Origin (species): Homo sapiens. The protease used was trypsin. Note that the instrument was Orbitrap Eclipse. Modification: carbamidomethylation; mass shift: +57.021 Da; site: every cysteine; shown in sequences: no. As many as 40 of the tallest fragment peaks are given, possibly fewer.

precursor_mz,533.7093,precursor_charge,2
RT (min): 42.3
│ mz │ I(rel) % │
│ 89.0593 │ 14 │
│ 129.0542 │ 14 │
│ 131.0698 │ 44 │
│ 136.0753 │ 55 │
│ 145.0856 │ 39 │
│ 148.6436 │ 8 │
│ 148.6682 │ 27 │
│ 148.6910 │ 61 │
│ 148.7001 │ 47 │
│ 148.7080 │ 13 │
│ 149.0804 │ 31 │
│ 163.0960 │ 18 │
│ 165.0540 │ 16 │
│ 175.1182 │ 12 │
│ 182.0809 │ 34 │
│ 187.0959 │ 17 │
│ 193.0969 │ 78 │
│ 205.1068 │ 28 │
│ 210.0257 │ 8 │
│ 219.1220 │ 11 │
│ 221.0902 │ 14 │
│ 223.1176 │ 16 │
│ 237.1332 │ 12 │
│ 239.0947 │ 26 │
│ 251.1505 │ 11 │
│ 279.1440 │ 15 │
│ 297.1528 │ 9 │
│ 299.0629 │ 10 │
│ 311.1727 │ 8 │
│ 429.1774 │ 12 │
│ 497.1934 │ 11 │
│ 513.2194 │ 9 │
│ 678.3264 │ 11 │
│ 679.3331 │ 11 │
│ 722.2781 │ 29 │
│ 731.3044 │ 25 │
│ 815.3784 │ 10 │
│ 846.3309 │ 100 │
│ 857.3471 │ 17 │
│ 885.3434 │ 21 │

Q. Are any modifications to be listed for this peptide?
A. None.

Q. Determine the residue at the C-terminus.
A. Tyrosine, i.e. Y.

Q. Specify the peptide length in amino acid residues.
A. Residue count: 8.

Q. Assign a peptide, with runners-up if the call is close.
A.
1) GYDDRDYY: 95%

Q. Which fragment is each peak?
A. 136.0753 Y immonium | 182.0809 y1 | 193.0969 a2 | 221.0902 b2 | 722.2781 b6 | 731.3044 y5 | 846.3309 y6 | 857.3471 a7 | 885.3434 b7

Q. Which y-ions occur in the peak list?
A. y1, y5 and y6.

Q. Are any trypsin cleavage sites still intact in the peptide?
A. 1, C-terminal to R5.